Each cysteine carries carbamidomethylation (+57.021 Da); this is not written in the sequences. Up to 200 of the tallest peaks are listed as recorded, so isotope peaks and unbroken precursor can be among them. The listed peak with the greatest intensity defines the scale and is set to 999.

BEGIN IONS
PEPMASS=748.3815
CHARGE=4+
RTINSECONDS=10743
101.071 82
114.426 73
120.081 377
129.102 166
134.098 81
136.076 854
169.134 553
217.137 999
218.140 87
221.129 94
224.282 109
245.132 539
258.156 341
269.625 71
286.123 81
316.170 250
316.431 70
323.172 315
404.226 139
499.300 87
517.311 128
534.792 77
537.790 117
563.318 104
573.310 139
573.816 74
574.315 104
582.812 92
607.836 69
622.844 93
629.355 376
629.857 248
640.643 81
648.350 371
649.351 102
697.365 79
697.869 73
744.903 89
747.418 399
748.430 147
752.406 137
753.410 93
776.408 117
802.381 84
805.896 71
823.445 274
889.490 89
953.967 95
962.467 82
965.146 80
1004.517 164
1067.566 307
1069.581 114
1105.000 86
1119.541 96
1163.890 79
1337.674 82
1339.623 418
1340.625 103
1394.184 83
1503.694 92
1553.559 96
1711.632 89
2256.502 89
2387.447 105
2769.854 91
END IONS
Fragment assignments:
m/z 217.137: a(2)+
m/z 136.076: imm Y
m/z 245.132: b(2)+
m/z 1339.623: y(11)+
m/z 648.350: y(5)+
m/z 258.156: y(2)-H2O+
m/z 323.172: int. PPQ
m/z 1067.566: b(10)+
m/z 316.170: b(3)+
m/z 1004.517: y(8)+
m/z 404.226: y(3)+
m/z 517.311: y(4)+
m/z 776.408: y(6)+
m/z 1340.625: y(11)+ isotope
m/z 649.351: y(5)+ isotope
m/z 1119.541: y(9)+
m/z 953.967: y(16)-NH3++
m/z 582.812: b(11)++
m/z 889.490: y(7)+
m/z 744.903: b(14)++
m/z 218.140: a(2)+ isotope
m/z 499.300: y(4)-H2O+
m/z 962.467: y(16)++
m/z 101.071: imm Q
Proposed peptides:
#1 IMAPGLLHAYPPQVYGYDDLQMLQTR: 99%
PTMs: none; Chemical formula: C136H208N34O38S2; Monoisotopic mass: 2989.4830 Da; Mass error: +4.6 ppm; Explained intensity: 51%; Bonds covered: 13 of 25; Observed mass: 2989.497 Da; Order not fixed by the main ion series: I1-M2, P4-Y10, P12-V14, G16-Y17, Q24-R26

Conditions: Sample organism: Homo sapiens. The sample: material: cells; strain: 143B.TK- and its rho0 derivative (mixed); method: SILAC labelling, Q Exactive; silac mix: rho0 cells versus parental 143B.TK- cells. The technique used to fragment the peptides was HCD.